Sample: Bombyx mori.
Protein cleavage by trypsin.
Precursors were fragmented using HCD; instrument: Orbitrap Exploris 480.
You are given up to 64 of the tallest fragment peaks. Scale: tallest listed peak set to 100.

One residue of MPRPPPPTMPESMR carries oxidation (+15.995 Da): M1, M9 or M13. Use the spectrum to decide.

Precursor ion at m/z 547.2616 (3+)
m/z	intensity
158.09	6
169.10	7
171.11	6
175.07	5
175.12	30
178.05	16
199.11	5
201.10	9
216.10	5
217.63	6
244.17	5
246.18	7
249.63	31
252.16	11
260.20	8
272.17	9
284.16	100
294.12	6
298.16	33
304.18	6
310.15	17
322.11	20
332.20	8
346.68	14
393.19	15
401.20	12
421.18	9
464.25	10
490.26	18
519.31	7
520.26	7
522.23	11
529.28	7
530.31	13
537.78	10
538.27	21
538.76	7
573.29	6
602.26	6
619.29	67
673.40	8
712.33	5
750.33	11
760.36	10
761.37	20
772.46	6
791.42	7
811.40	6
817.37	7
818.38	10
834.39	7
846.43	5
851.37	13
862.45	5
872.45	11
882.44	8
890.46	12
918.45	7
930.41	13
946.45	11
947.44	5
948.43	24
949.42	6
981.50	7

The position is M1, as in M(ox)PRPPPPTMPESMR. Compatible with b4++ at 249.63, b5++ at 298.16 and y8 at 948.43: M1. Not compatible: M9. The modification must be on M1, not on M13, to fit b4++ at 249.63, b5++ at 298.16 and y8 at 948.43.

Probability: 99%
Ion assignments: 175.12 = y1, 393.19 = y3, 522.23 = y4, 619.29 = y5, 310.15 = y5++, 750.33 = y6, 851.37 = y7, 948.43 = y8, 401.20 = b3, 201.10 = b3++, 249.63 = b4++, 298.16 = b5++, 346.68 = b6++, 890.46 = b8, 158.09 = y1-NH3, 602.26 = y5-NH3, 930.41 = y8-H2O, 872.45 = b8-H2O, 171.11 = int PT-CO, 199.11 = int PT